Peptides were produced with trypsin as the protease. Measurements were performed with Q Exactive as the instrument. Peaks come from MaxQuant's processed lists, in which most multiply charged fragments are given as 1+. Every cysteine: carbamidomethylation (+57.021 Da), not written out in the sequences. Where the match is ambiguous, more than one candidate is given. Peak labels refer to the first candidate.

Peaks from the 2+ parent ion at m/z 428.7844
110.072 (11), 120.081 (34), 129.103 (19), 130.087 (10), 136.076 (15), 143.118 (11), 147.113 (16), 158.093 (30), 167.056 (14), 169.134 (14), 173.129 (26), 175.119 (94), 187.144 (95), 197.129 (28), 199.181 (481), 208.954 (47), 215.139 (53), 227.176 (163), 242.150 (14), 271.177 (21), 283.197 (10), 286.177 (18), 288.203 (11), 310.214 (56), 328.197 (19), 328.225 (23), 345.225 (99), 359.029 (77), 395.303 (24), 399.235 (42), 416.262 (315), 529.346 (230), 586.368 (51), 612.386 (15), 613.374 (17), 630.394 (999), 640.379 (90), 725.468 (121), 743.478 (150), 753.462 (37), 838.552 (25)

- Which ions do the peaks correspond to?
  m/z 175.119: y1 +R
m/z 288.203: y2 +L
m/z 345.225: y3 +G
m/z 416.262: y4 +A
m/z 529.346: y5 +L
m/z 630.394: y6 +T
m/z 743.478: y7 +L
m/z 227.176: b2 +LL
m/z 328.225: b3 +T
m/z 158.093: y1-NH3
m/z 271.177: y2-NH3
m/z 328.197: y3-NH3
m/z 399.235: y4-NH3
m/z 612.386: y6-H2O
m/z 725.468: y7-H2O
m/z 310.214: b3-H2O
m/z 199.181: a2
m/z 187.144: internal-LT-CO
m/z 197.129: internal-LT-H2O
m/z 215.139: internal-LT
m/z 242.150: internal-LAG
m/z 286.177: internal-TLA

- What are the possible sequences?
  LLTLAGLR, confident, 99%

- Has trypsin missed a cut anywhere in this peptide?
  No missed sites.